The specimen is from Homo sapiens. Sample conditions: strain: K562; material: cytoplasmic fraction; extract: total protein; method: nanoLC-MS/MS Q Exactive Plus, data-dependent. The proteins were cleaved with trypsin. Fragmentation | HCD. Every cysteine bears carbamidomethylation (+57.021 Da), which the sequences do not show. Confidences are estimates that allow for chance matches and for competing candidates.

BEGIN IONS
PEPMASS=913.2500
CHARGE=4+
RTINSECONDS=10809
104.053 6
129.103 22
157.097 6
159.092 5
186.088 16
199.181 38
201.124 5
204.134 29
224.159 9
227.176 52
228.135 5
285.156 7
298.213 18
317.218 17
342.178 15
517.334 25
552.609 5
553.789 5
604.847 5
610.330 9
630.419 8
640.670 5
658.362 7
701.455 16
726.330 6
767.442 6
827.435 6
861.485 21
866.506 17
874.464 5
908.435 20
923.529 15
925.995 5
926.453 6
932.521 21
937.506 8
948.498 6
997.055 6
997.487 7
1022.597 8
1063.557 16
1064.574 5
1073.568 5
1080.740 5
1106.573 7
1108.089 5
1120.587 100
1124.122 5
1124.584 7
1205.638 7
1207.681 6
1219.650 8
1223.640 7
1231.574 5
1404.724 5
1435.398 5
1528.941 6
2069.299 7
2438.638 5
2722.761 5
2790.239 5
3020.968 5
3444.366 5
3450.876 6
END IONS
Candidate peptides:
1. LIAPVAEEEATVPNNKITVVGVGQVGMACAISILGK picked at isotope +1 | fairly confident, 85%
Mods: only the fixed ones
Chemical formula: C160H274N42O50S2
Share of listed intensity explained: 68%
Source protein: L-lactate dehydrogenase B chain (LDHB, P07195)
Position in protein: 8-43
Protein's organism: Homo sapiens
Measured neutral mass: 3648.971 Da (M+1 peak)
Annotation:
  204.134 y2
  317.218 y3
  517.334 y5
  630.419 y6
  701.455 y7
  861.485 y8
  932.521 y9
  1063.557 y10
  1120.587 y11
  1219.650 y12
  610.330 y12^2+
  1404.724 y14
  227.176 b2
  298.213 b3
  1124.584 b11
  1223.640 b12
  129.103 y1-18
  1106.573 b11-18
  1205.638 b12-18
  937.506 b18-17^2+
  199.181 a2
  157.097 VG internal
  186.088 GQ internal
  201.124 TV internal
  228.135 QV internal
  285.156 VGQ internal
  342.178 GVGQ internal
  104.053 imm. M